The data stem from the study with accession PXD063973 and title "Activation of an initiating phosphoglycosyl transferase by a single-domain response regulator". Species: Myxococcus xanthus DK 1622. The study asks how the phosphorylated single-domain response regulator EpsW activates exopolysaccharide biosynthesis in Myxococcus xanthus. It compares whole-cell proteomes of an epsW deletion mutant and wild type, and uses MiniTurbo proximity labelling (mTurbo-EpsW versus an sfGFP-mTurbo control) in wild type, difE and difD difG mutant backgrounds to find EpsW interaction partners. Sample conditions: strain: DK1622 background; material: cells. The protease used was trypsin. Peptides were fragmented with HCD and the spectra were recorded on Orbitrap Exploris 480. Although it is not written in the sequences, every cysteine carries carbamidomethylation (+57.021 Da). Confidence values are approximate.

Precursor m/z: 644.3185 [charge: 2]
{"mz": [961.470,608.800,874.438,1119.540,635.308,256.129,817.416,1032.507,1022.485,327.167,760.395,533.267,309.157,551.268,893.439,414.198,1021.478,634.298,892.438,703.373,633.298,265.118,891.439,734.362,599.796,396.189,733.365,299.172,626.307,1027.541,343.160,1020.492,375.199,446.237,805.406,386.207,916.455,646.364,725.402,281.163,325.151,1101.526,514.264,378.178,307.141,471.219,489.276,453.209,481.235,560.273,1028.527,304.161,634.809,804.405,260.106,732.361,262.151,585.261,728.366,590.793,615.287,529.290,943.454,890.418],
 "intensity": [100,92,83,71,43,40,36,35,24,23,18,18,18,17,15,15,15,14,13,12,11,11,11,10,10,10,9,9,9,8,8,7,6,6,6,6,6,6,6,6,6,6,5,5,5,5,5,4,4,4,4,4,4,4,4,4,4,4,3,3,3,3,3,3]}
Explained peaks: 304.161: y2 +ER | 375.199: y3 +A | 446.237: y4 +A | 533.267: y5 +S | 703.373: y7 +GL | 760.395: y8 +G | 817.416: y9 +G | 874.438: y10 +G | 961.470: y11 +S | 481.235: y11++ | 1032.507: y12 +A | 1119.540: y13 +S | 560.273: y13++ | 608.800: y14++ +P | 256.129: b3 +APS | 327.167: b4 +A | 414.198: b5 +S | 471.219: b6 +G | 585.261: b8 +GG | 943.454: y11-H2O | 1101.526: y13-H2O | 551.268: y13-H2O++ | 599.796: y14-H2O++ | 309.157: b4-H2O | 396.189: b5-H2O | 453.209: b6-H2O | 299.172: a4 | 635.308: prec-H2O++ | 343.160: internal-PSAS
Sequences that fit:
#1 APSASGGGGLSAAER | 99%
Chemical formula: C51H86N18O21 | Theoretical neutral mass: 1286.6215 Da | Matched intensity: 73% | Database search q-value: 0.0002 | From protein: FHA domain protein (MXAN_1361, Q1DCK5) | Position in protein: 201-215 | Neutral mass: 1286.622 Da | Stretches of unproven order: G9-L10, E14-R15